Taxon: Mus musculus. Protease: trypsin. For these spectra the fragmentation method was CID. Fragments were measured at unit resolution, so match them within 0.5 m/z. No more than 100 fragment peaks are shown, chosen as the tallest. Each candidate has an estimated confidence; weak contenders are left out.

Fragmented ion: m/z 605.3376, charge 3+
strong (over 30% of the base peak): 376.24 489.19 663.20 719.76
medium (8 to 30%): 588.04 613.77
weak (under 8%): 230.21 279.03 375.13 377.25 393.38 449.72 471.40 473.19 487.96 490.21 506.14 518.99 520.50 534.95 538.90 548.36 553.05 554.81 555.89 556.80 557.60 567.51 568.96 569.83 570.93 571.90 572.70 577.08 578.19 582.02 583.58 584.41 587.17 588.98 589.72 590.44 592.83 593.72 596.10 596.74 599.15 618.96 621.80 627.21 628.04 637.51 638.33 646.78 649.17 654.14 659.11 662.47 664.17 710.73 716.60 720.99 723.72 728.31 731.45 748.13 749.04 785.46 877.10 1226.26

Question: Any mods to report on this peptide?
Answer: Yes - a TMT 6/10/11-plex tag on the N-terminus and a TMT 6/10/11-plex tag on K11.

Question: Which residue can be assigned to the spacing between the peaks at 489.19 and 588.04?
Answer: The gap is 98.85, which matches valine (V), residue mass 99.07.

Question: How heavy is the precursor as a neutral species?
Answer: It comes to 1812.991 Da, via (m/z − 1.00728) × 3.

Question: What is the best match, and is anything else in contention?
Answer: [TMT6plex]-EFLEEYDAVLK[TMT6plex] [99%]

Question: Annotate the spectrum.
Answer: 376.24 = y1, 377.25 = y1+i, 489.19 = y2, 490.21 = y2+i, 578.19 = b7^2, 588.04 = y3, 588.98 = y3+i, 599.15 = parent-H2O^3, 613.77 = b8^2, 654.14 = b9-H2O^2, 659.11 = y4, 663.20 = b9^2, 719.76 = b10^2, 748.13 = b4, 749.04 = b4+i

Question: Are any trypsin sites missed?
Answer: Missed cleavages: none.

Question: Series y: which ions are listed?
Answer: y1, y2, y3 and y4.